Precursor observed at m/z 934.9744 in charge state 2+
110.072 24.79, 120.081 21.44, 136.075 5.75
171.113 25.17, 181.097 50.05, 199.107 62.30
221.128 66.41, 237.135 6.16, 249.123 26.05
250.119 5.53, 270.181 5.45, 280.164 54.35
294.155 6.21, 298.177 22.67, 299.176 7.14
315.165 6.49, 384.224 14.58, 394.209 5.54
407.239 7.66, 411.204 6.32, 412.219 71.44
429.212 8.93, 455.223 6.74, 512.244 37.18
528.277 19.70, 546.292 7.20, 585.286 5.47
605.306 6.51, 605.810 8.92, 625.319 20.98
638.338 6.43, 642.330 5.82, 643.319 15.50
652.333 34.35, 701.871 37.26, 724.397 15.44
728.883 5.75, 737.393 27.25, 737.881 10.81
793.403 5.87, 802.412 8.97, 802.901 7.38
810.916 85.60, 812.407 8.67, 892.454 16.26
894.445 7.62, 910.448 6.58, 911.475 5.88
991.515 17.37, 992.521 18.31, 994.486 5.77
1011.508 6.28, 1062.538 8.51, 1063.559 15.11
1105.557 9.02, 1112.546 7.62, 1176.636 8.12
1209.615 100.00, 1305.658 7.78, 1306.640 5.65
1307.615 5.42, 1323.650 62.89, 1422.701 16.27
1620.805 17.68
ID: TFPTVNPTTGEVIGHVAE
Match confidence: 99%
Modifications: none | Calculated mass: 1867.9316 Da | Error: +1.4 ppm | Protein: Aldehyde dehydrogenase X, mitochondrial (ALDH1B1, P30837) | Location: 53-70 | Observed mass: 1867.934 Da | Stretches of unproven order: T1-F2, P3-T4, G10-E11, H15-E18
Peaks accounted for: 110.07: H immonium, 120.08: F immonium, 171.11: int(IG), 181.10: int(PT-H2O), 199.11: int(PT), 221.13: a2, 237.14: int(HV), 249.12: b2, 270.18: int(VIG), 280.16: int(PTV-H2O), 294.16: int(GHV), 298.18: int(PTV), 315.17: int(TVN), 407.24: int(VIGH), 412.22: int(PTVN), 429.21: b4-H2O, 455.22: y4, 512.24: y5, 528.28: b5-H2O, 546.29: b5, 585.29: int(PTTGEV), 605.31: y12++, 605.81: y12++ isotope, 625.32: y6, 642.33: b6-H2O, 724.40: y7, 802.41: y16-NH3++, 810.92: y16++, 892.45: y9-H2O, 910.45: y9, 1011.51: y10, 1112.55: y11, 1209.62: y12, 1305.66: y13-H2O, 1306.64: y13-NH3, 1323.65: y13, 1422.70: y14, 1620.81: y16

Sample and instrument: The origin of the sample is Homo sapiens. Conditions of this sample: method: Q Exactive, LC-MS/MS. The technique used to fragment the peptides was HCD.